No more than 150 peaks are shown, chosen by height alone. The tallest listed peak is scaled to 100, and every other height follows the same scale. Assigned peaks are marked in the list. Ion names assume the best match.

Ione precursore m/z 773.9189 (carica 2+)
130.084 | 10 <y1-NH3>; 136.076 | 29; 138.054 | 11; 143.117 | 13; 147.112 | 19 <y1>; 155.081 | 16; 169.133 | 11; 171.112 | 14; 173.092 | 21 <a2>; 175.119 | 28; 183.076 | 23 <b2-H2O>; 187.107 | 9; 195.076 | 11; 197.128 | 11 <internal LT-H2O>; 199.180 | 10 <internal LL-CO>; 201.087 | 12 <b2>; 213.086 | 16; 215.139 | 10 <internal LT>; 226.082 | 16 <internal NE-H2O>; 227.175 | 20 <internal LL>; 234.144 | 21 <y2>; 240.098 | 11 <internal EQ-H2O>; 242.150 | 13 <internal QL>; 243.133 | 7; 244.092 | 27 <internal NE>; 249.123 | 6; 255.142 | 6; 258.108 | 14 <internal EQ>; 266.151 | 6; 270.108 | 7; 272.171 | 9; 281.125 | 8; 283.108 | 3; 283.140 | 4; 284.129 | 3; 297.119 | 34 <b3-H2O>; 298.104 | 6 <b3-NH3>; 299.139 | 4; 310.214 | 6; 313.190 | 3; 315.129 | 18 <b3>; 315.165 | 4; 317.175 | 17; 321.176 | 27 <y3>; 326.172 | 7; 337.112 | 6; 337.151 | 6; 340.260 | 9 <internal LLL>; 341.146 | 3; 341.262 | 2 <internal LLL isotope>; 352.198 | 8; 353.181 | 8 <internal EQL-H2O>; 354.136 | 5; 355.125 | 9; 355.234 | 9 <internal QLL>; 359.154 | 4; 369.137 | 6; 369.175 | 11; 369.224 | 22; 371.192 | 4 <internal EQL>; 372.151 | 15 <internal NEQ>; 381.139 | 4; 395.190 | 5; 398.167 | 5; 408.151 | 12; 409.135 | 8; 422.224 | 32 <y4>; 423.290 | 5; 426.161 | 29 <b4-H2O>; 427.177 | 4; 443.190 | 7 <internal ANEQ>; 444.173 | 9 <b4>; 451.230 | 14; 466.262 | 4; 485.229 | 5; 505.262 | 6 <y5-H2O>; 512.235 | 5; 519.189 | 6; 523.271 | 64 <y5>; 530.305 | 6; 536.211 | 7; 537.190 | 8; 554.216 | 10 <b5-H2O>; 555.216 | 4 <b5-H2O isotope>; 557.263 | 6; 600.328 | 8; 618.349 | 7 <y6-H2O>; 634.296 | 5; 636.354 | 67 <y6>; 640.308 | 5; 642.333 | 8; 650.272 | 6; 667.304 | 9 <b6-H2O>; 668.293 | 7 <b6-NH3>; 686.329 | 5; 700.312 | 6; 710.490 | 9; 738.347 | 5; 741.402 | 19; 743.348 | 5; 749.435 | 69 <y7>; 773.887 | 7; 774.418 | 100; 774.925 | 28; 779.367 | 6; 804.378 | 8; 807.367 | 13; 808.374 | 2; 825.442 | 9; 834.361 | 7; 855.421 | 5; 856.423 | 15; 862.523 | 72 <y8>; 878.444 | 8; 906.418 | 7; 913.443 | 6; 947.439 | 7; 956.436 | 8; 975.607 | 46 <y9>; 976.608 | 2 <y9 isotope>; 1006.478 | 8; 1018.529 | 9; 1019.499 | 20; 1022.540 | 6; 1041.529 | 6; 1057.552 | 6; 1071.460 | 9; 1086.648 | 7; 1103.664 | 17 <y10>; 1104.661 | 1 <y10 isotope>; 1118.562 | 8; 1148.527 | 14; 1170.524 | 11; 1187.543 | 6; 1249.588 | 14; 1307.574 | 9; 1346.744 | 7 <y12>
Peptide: EANEQLLLLTTSSK (secure, 99%)
Modified residues: none
Elemental formula: C66H115N17O25
Calculated monoisotopic mass: 1545.8250 Da
Precursor mass error: -1.1 ppm
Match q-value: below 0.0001
Protein match: Uncharacterized protein (g.37650, A0A1B6GP07)
Stretches of unproven order: E1-A2

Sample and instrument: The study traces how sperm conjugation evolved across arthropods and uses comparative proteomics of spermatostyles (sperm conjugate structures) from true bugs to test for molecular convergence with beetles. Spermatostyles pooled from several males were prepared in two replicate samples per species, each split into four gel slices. Sample details: organism: Cuerna striata; material: spermatostyles (pooled from several males); extract: SDS-PAGE gel slice, in-gel tryptic digest; fraction: gel slice 2. The proteins had been digested by trypsin. What were the spectra measured on? Orbitrap Fusion Lumos.